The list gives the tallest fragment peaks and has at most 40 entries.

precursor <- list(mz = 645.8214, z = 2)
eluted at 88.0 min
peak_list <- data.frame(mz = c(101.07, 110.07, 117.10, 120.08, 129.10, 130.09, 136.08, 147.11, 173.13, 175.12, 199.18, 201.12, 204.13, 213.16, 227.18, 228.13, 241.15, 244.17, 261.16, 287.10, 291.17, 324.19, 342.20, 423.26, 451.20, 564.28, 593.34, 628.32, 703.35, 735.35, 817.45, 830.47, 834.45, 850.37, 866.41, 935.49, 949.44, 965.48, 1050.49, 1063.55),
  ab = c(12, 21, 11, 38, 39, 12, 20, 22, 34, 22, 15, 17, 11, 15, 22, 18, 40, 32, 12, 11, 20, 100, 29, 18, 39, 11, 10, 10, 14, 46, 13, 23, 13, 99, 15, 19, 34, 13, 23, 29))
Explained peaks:
y1 +K	147.11
y2 +G	204.13
y3 +S	291.17
y4 +C(cam)	451.20
y5 +I	564.28
y7 +GN	735.35
y8 +D	850.37
y9 +V	949.44
y10 +T	1050.49
b2 +(fo)-VI	241.15
b3 +T	342.20
y1-H2O	129.10
y1-NH3	130.09
b3-H2O	324.19
b4-H2O	423.26
a2	213.16
int(TV-CO)	173.13
int(TV)	201.12
int(NI)	228.13
int(DGN)	287.10
Possible identities:
1. (fo)-VITVDGNIC(cam)SGK - probable
Modifications: formylation on the N-terminus and carbamidomethylation on C9 | Elemental formula: C53H91N15O20S | Cleavages seen: 9 of 11 | Protein: NADH dehydrogenase [ubiquinone] 1 alpha subcomplex subunit 10, mitochondrial (Ndufa10, Q99LC3) | Residues: 59-70 | Neutral mass: 1289.628 Da | Order not fixed by the main ion series: V1-I2, G6-N7

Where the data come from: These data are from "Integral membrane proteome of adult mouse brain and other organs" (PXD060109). In terms of species, the sample is from Mus musculus. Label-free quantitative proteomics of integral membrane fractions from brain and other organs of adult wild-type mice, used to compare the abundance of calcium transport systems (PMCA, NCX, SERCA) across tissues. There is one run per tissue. Conditions of this sample: genotype: wild type; material: heart; extract: integral membrane fraction (carbonate-extracted); time: adult. The digesting enzyme was trypsin.